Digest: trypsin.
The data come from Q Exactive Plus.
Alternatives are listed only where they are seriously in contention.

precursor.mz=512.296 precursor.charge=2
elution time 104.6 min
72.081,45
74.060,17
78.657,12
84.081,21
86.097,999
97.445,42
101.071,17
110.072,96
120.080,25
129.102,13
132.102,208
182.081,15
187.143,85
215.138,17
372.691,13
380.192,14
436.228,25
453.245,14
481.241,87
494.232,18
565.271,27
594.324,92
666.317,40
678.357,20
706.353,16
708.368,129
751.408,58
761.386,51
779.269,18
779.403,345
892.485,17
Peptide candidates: {"TLEHINAIL": 0.99}
Modified residues: none; Chemical formula: C46H78N12O14; Theoretical neutral mass: 1022.5760 Da; Intensity explained: 88%; Cleavages seen: 6 of 8; Specificity: one end was not made by the enzyme; Order taken from the database: T1-L2, E3-H4
Peak annotations:
  86.097 Imm-L/I
  779.403 b_7
  132.102 y_1
  708.368 b_6
  110.072 Imm-H
  594.324 b_5
  481.241 b_4
  187.143 a_2
  751.408 a_7
  761.386 b_7-18
  436.228 HINA internal
  494.232 EHIN internal
  892.485 b_8
  74.060 a_1
  215.138 b_2
  380.192 LEH internal
  453.245 a_4